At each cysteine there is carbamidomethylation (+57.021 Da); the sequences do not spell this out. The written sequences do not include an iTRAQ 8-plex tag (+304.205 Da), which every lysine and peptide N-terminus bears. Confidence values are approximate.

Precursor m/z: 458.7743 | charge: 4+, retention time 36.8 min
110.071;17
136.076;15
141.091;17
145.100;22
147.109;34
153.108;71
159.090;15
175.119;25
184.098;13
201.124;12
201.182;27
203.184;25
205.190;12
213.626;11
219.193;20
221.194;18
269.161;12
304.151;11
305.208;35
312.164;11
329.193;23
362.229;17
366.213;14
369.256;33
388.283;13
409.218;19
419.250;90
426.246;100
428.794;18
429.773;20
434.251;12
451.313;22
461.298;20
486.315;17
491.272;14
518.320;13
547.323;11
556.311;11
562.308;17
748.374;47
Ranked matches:
- NVDDILKPPGR: confident, 99%
Elemental formula: C67[13C]14H138N22[15N]2O23
Theoretical neutral mass: 1831.0777 Da
Mass error: -5.2 ppm
Matched intensity: 39%
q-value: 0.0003
Observed mass: 1831.068 Da
Peak identities:
426.246 y(4)
419.250 b(1)
748.374 b(4)
175.119 y(1)
329.193 y(3)
429.773 y(5)(2+)
409.218 y(4)-NH3
486.315 y(6)(2+)
518.320 b(2)
312.164 y(3)-NH3
213.626 y(4)(2+)

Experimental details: The sample was sourced from Capra hircus. Sample conditions: strain: Anhui white goat; material: ovary; itraq mix: prepubertal and pubertal ovaries. Proteolytic enzyme: trypsin. The data come from Q Exactive HF.